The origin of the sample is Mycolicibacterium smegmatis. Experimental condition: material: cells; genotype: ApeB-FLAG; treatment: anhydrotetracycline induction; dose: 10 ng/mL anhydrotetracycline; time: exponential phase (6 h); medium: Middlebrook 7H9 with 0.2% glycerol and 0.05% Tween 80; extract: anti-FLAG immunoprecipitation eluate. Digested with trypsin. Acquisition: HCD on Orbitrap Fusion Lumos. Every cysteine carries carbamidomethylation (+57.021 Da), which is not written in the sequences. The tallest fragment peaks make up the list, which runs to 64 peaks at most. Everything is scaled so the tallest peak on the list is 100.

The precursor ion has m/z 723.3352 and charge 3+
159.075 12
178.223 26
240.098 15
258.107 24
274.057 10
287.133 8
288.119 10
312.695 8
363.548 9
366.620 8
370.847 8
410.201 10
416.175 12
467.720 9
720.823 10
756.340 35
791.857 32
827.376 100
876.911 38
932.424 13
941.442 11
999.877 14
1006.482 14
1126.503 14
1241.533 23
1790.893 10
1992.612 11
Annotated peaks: 1241.533 [y10]; 720.823 [y12++ +QA]; 756.340 [y13++ +A]; 791.857 [y14++ +A]; 827.376 [y15++ +A]; 876.911 [y16++ +V]; 159.075 [b2 +SA]; 288.119 [b3 +E]; 416.175 [b4 +Q]; 932.424 [y17-NH3++]; 240.098 [internal EQ-H2O]; 258.107 [internal EQ]
Leading candidate: SAEQVAAAQADYEKEMAEAR, probability 0.90
Intensity explained: 65%; Bond coverage: 8 of 19; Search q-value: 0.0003; Protein match: ATP synthase subunit b (atpF, A0R204); Residues: 74-93; Protein's organism: Mycolicibacterium smegmatis; Observed mass: 2166.984 Da